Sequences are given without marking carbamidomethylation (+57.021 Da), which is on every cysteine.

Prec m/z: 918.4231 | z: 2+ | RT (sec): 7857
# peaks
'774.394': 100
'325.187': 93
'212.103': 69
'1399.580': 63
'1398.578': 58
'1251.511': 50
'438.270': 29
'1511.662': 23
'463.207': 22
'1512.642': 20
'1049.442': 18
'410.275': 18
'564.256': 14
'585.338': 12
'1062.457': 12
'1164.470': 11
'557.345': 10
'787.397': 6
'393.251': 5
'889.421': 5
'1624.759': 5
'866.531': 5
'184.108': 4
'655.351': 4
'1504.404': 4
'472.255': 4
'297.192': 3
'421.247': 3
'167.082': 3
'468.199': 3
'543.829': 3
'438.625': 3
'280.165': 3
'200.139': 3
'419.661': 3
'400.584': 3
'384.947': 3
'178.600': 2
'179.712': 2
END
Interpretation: PNLLFSDCDPLTGACR (99%)
Modifications: only the fixed ones
Elemental formula: C77H122N22O26S2
Intensity explained: 90%
Protein's organism: Homo sapiens
Order not fixed by the main ion series: P1-N2, P10-L11, G13-R16
What each peak is: 774.39 = y(7); 325.19 = b(3); 212.10 = b(2); 1399.58 = y(12) isotope; 1398.58 = y(12); 1251.51 = y(11); 438.27 = b(4); 1511.66 = y(13); 463.21 = y(4); 1049.44 = y(9); 410.28 = a(4); 564.26 = y(5); 585.34 = b(5); 1062.46 = b(9); 1164.47 = y(10); 557.35 = a(5); 787.40 = b(7); 889.42 = y(8); 1624.76 = y(14); 184.11 = a(2); 655.35 = b(6)-NH3; 297.19 = a(3); 421.25 = b(4)-NH3

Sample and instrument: Biological source: Homo sapiens. Experimental condition: strain: OVCAR5; material: exosomes from cell culture; health: epithelial ovarian cancer; method: Q Exactive LC-MS/MS. Fragmentation was carried out by HCD.